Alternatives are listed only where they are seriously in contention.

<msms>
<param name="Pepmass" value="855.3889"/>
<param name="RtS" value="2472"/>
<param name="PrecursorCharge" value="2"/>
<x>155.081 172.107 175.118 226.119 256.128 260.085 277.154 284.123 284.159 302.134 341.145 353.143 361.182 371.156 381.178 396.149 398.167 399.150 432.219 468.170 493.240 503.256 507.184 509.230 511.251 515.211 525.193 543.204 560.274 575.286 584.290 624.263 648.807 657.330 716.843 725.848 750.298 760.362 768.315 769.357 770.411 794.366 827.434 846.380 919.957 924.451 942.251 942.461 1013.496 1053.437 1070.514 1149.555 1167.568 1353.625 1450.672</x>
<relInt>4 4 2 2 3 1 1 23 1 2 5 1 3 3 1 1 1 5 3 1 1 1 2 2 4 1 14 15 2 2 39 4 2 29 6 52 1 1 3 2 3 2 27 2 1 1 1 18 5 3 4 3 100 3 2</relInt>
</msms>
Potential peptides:
- DGSPGEPGAN[Deamidated]GLPGAAGER (99%)
Share of listed intensity explained: 93%
Cleavages seen: 16 of 18
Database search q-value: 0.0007
From protein: Collagen alpha-1(III) chain (COL3A1, P02461)
Species: Homo sapiens
Neutral mass: 1708.763 Da
Order not fixed by the main ion series: D1-G2, G17-E18
Fragment ions:
internal PG	155.081
y1	175.118
internal PGA	226.119
b3	260.085
internal PGE	284.123
internal GEPG	341.145
y3	361.182
internal SPGE	371.156
b5-H2O	396.149
internal PGAN[Deamidated]G	398.167
y4	432.219
y5	503.256
internal PGEPGA	509.230
internal PGAN[Deamidated]GL	511.251
a6	515.211
b6-H2O	525.193
b6	543.204
y6	560.274
y13-H2O^2+	575.286
y13^2+	584.290
y14^2+	648.807
y7	657.330
y16-H2O^2+	716.843
y16^2+	725.848
b9-H2O	750.298
y17-H2O^2+	760.362
b9	768.315
y17^2+	769.357
y8	770.411
y9	827.434
parent-H2O^2+	846.380
y10-H2O	924.451
y10	942.461
y11	1013.496
b12	1053.437
y12	1070.514
y13-H2O	1149.555
y13	1167.568
y15	1353.625
y16	1450.672

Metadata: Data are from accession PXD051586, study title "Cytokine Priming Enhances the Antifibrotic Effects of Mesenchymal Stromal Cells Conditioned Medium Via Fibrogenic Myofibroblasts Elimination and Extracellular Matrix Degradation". The analysed material came from Homo sapiens. Conditions of this sample: strain: adipose-derived mesenchymal stromal cells; material: conditioned medium; treatment: none (resting); extract: proteins retained on 3 kDa filter. Protein digestion was performed with trypsin. The spectra were recorded on Orbitrap Fusion.